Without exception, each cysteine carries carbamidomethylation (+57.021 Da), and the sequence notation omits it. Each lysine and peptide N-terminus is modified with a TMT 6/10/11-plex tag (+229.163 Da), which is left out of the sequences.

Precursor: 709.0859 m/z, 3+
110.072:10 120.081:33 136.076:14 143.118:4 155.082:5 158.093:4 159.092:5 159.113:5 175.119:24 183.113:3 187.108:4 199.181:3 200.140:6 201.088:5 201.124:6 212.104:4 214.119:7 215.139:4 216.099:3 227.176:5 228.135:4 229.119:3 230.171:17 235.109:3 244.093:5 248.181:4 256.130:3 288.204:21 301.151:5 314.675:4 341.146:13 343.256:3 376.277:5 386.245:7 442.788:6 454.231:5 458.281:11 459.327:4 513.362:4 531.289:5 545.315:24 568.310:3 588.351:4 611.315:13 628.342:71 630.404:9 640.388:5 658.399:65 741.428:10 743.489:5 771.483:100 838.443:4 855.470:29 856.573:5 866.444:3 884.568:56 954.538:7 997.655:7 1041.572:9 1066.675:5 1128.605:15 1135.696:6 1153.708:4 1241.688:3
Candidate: LDSILLLSSVNLPGGELR 99%
Formula: C92[13C]4H166N23[15N]O29 | Calculated mass: 2124.2357 Da | Precursor mass error: +0.1 ppm | Explained intensity: 82% | Bond coverage: 15 of 17 | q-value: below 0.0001 | Measured neutral mass: 2124.236 Da | Order taken from the database: G14-E16
Peak annotations: [(155.082, "int PG"), (158.093, "y1-NH3+"), (159.113, "int SV-CO"), (175.119, "y1+"), (183.113, "int SI-H2O"), (187.108, "int SV"), (199.181, "int IL-CO"), (200.140, "int NL-CO"), (201.124, "int SI"), (212.104, "int PGG"), (214.119, "int VN"), (227.176, "int IL"), (228.135, "int NL"), (230.171, "intact tag"), (244.093, "int GGE"), (288.204, "y2+"), (301.151, "int SVN"), (314.675, "y6++"), (341.146, "int PGGE"), (343.256, "b1+"), (454.231, "int PGGEL"), (458.281, "b2+"), (531.289, "y5+"), (545.315, "b3+"), (611.315, "y6-NH3+"), (628.342, "y6+"), (630.404, "a4+"), (640.388, "b4-H2O+"), (658.399, "b4+"), (741.428, "y7+"), (743.489, "a5+"), (771.483, "b5+"), (838.443, "y8-NH3+"), (855.470, "y8+"), (856.573, "a6+"), (884.568, "b6+"), (954.538, "y9+"), (997.655, "b7+"), (1041.572, "y10+"), (1066.675, "b8-H2O+"), (1128.605, "y11+"), (1153.708, "b9-H2O+"), (1241.688, "y12+")]

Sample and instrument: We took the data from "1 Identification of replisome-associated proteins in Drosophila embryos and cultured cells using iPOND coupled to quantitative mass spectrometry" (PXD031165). Sample species: Drosophila melanogaster. The sample: extract: iPOND streptavidin pull-down of EdU-labelled nascent chromatin; multiplexed conditions: EdU pulse and thymidine chase replicates. Protease used: trypsin. Fragmentation type: HCD.